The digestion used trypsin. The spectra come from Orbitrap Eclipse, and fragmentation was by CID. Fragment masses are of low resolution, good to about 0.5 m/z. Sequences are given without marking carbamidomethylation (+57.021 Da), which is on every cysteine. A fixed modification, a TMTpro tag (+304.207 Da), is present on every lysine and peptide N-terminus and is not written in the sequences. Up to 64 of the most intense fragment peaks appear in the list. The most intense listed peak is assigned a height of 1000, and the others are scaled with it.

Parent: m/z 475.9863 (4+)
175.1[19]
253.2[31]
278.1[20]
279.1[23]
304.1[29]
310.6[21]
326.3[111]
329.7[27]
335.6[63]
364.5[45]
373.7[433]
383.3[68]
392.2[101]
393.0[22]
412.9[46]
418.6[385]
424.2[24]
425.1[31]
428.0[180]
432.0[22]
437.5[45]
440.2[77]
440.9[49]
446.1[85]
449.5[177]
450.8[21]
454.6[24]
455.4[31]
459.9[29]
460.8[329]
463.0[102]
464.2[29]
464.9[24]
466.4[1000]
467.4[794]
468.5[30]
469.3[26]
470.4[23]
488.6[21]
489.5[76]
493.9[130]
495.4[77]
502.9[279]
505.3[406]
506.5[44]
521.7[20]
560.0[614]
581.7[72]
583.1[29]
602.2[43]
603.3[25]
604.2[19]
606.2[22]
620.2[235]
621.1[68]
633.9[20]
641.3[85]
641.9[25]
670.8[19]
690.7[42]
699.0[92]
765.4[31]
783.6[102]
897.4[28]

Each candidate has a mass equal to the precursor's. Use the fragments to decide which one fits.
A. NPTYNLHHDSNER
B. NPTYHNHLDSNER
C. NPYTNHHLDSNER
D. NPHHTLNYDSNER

Which one? D, NPHHTLNYDSNER. Compare the matched b and y ions: 13 for A, 13 for B, 13 for C and 22 for D.

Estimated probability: 99%
Fragment ions: [(418.6, "y3"), (505.3, "y4"), (620.2, "y5"), (783.6, "y6"), (392.2, "y6(2+)"), (897.4, "y7"), (449.5, "y7(2+)"), (463.0, "y11(3+)"), (502.9, "b6(2+)"), (560.0, "b7(2+)"), (373.7, "b7(3+)"), (641.3, "b8(2+)"), (428.0, "b8(3+)"), (699.0, "b9(2+)"), (466.4, "b9(3+)"), (493.9, "b6-H2O(2+)"), (506.5, "y4 M+1"), (621.1, "y5 M+1")]